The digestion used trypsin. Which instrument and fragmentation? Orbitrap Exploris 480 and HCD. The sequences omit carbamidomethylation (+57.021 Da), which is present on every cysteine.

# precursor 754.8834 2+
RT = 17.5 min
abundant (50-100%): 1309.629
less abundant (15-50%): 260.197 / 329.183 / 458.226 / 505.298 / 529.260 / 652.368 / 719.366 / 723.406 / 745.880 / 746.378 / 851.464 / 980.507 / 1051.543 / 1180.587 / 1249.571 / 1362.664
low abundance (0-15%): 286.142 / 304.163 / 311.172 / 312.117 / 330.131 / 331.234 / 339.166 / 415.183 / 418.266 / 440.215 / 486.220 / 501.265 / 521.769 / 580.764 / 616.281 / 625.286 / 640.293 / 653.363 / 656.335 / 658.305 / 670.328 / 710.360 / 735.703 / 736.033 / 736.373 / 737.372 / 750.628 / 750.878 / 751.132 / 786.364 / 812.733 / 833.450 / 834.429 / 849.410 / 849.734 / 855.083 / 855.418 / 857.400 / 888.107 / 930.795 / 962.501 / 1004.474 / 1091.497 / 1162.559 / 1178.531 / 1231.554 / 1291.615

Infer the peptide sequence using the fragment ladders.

The 2+ precursor at m/z 754.8834 corresponds to a neutral mass of 1507.752 Da.

The y ladder begins at 19.018 (water plus a proton) and is read from the C-terminus:
y2 260.197: +241.179 = a gap that fits K + L/I (order open)
y3 331.234: +71.037 = A
y4 418.266: +87.032 = S
y5 505.298: +87.032 = S
y6 652.368: +147.070 = F
y7 723.406: +71.038 = A
y8 851.464: +128.058 = Q
y9 980.507: +129.043 = E
y10 1051.543: +71.036 = A
y11 1180.587: +129.044 = E
y12 1309.629: +129.042 = E
From the final y ion to the full peptide (MH+): 199.13 = a gap that fits A + K (order open)

Start at 1.007 (a proton) and follow the b series from the N-terminus:
b ion 329.183: +328.176 = an unassigned stretch
b ion 458.226: +129.043 = E
b ion 529.260: +71.034 = A
b ion 658.305: +129.045 = E
b ion 786.364: +128.059 = Q
b ion 857.400: +71.036 = A
b ion 1004.474: +147.074 = F
b ion 1091.497: +87.023 = S
b ion 1178.531: +87.034 = S
b ion 1249.571: +71.040 = A
b ion 1362.664: +113.093 = L/I
Spacing between the final b ion and MH+ minus water: 128.08 = K

From these steps alone: <gap 199.13>EEAEQAFSSALK. Read L as L or I.

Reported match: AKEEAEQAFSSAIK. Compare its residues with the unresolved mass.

199.13: AK, 199.132 by calculation
Its calculated mass is 1507.752 Da, and the precursor gives 1507.752.

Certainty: 99%
Identified fragments: y12 (1309.63), y10 (1051.54), y11 (1180.59), y9 (980.51), y8 (851.46), y7 (723.41), b3 (329.18), parent-NH3++ (746.38), y13++ (719.37), y6 (652.37), y5 (505.30), parent-H2O++ (745.88), b12 (1249.57), b4 (458.23), b5 (529.26), y2 (260.20), b13 (1362.66), b3-H2O (311.17), b6 (658.31), y12-H2O (1291.62), y4 (418.27), b8 (857.40), b9 (1004.47), b7 (786.36), b12-H2O++ (616.28), int. EEA (330.13), b12-H2O (1231.55), y3 (331.23), y8-NH3 (834.43), b4-H2O (440.22), b6-H2O (640.29), y13-H2O++ (710.36), int. EEA-H2O (312.12), y9-H2O (962.50), b11 (1178.53), a5 (501.27), y8-H2O (833.45), b11-H2O++ (580.76), b10 (1091.50), b12++ (625.29)